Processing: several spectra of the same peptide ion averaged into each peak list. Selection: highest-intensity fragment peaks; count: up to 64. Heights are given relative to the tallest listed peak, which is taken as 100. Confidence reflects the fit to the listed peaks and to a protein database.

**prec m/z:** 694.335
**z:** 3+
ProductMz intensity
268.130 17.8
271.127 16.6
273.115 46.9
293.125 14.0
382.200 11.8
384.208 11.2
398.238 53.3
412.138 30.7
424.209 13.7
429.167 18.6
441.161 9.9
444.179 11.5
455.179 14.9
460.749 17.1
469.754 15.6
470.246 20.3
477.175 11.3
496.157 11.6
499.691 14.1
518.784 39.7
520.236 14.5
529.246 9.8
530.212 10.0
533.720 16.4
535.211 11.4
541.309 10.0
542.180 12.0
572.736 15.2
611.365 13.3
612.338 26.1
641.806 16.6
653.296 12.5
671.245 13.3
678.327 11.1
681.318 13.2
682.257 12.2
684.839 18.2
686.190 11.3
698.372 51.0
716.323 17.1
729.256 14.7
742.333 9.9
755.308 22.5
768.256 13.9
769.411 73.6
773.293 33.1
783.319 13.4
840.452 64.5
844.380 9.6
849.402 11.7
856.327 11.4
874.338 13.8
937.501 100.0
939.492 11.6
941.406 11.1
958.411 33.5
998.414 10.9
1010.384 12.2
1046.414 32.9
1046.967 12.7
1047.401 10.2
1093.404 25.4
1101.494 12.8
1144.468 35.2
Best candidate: GENQESQTGNVPAASAAAPGPK - highly likely
PTMs: none
Formula: C85H137N27O34
Backbone bonds with an ion: 9 of 21
Fragment ions: 273.12 is a3; 382.20 is NVPA internal; 398.24 is y4; 412.14 is b4-NH3; 429.17 is b4; 460.75 is y11-NH3^2+; 518.78 is y12^2+; 698.37 is y8; 769.41 is y9; 773.29 is b7; 840.45 is y10; 856.33 is b8-H2O; 874.34 is b8; 937.50 is y11; 1144.47 is b11

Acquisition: Sampled organism(s): Zea mays. Fragmentation was done with CID.